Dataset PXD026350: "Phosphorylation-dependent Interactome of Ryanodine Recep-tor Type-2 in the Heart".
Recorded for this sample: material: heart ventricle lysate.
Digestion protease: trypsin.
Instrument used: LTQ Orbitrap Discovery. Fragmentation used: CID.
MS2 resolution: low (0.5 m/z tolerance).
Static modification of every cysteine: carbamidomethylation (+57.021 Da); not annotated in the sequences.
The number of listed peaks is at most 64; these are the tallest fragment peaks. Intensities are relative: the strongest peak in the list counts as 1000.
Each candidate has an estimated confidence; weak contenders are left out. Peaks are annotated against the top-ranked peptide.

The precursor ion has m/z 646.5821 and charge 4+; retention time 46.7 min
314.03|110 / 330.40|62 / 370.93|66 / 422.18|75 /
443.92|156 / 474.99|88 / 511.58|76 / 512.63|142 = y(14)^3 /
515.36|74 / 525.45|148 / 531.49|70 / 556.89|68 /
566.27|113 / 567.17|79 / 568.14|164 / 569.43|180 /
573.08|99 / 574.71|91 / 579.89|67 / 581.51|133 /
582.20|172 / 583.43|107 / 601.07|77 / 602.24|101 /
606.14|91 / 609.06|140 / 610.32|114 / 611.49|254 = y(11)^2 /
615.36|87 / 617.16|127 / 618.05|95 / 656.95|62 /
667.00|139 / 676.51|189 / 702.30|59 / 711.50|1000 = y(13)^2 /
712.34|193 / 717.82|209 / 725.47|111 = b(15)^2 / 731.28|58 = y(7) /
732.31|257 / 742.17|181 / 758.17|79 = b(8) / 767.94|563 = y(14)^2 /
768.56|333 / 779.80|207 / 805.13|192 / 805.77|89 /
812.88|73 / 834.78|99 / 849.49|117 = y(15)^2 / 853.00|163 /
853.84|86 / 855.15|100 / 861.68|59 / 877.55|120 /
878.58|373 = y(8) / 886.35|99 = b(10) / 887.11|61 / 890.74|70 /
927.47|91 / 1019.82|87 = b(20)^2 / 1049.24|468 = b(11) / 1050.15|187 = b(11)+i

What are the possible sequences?
* AGLEQGSDAGYLAESQKFGELALTK 99%